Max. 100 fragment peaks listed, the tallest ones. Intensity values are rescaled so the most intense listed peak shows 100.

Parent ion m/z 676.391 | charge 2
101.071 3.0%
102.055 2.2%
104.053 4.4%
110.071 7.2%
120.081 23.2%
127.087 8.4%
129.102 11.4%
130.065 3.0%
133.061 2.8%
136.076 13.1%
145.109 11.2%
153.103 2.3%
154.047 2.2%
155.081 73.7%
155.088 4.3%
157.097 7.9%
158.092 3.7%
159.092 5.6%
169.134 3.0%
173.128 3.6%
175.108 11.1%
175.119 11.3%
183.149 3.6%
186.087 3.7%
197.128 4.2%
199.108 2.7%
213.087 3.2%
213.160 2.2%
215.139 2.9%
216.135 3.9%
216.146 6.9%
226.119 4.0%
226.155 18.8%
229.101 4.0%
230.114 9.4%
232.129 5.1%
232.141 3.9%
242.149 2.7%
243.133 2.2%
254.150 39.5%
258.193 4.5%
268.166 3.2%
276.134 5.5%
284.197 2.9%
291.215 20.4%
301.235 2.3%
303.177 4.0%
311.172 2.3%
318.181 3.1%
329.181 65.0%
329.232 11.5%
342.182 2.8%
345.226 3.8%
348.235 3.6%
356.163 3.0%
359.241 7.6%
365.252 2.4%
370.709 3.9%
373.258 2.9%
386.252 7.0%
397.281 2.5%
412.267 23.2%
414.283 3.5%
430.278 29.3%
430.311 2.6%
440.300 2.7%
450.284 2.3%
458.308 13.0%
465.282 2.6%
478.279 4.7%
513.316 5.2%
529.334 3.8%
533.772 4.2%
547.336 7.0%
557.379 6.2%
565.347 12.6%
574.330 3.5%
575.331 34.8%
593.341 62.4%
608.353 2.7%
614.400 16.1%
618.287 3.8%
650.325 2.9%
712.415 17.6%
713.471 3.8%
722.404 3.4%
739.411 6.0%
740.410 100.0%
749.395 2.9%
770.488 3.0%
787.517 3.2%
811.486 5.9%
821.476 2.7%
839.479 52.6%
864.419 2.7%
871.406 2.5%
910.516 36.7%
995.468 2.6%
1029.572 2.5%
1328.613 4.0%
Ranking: {"[+144.1021]-ALTYFVALPGVG": 0.99}
Mods: an iTRAQ 4-plex tag on the N-terminus; Theoretical neutral mass: 1350.7669 Da; Explained intensity: 67%; Bonds covered: 10 of 11; Protein match: Cytochrome c oxidase subunit 6A1, mitochondrial (Cox6a1, P43024); Position in protein: 42-53; Specificity: one end was not made by the enzyme; Order taken from the database: V11-G12
Annotation: 120.081 = immonium F | 127.087 = internal PG-28 | 136.076 = immonium Y | 145.109 = tag ion | 155.081 = internal PG | 157.097 = y2-18 | 175.108 = y2 | 197.128 = internal LT-18 | 215.139 = internal LT | 216.146 = b1 | 232.129 = y3 | 254.150 = internal PGV | 268.166 = internal LPG | 284.197 = internal VAL | 301.235 = a2 | 311.172 = y4-18 | 318.181 = internal FVA | 329.181 = y4 | 329.232 = b2 | 412.267 = b3-18 | 430.278 = b3 | 565.347 = a4 | 575.331 = b4-18 | 593.341 = b4 | 712.415 = a5 | 722.404 = b5-18 | 740.410 = b5 | 811.486 = a6 | 839.479 = b6 | 910.516 = b7

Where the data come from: Species: Mus musculus. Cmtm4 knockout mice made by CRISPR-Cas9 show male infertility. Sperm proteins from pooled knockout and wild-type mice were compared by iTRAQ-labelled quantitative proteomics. Sample details: material: sperm; itraq mix: Cmtm4 knockout and wild type. The proteins were cleaved with trypsin. Acquisition instrument: Q Exactive.